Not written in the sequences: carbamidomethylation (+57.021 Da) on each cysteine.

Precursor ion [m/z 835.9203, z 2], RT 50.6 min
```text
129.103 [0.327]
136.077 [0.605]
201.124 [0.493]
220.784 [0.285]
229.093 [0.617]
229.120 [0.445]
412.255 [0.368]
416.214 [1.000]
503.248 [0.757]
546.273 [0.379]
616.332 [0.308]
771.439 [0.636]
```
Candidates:
* NNNQGLEALTISPDGK (prob. 90%)
Chemical formula: C69H115N21O27 | Mass error: -0.6 ppm | Intensity explained: 56% | Backbone bonds with an ion: 4 of 15 | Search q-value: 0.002 | Protein: DNA, SC005 (AO090005001347, Q2UQ90) | Residues: 297-312 | Organism: Aspergillus oryzae | Neutral mass: 1669.826 Da | Stretches of unproven order: N3-T10, P13-K16
Peak assignments: 416.214 y_4; 503.248 y_5; 616.332 y_6; 229.093 b_2; 129.103 y_1-H2O; 201.124 internal IS

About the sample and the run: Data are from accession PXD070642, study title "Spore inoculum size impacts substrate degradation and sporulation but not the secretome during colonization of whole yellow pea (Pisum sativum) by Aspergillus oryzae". Species listed for the study: Lathyrus oleraceus and Aspergillus oryzae RIB40. Recorded for this sample: material: aqueous extract of colonized pea; time: 7 days; medium: whole yellow pea (solid-state fermentation). The digestion used trypsin. Data were collected on Orbitrap Exploris 480.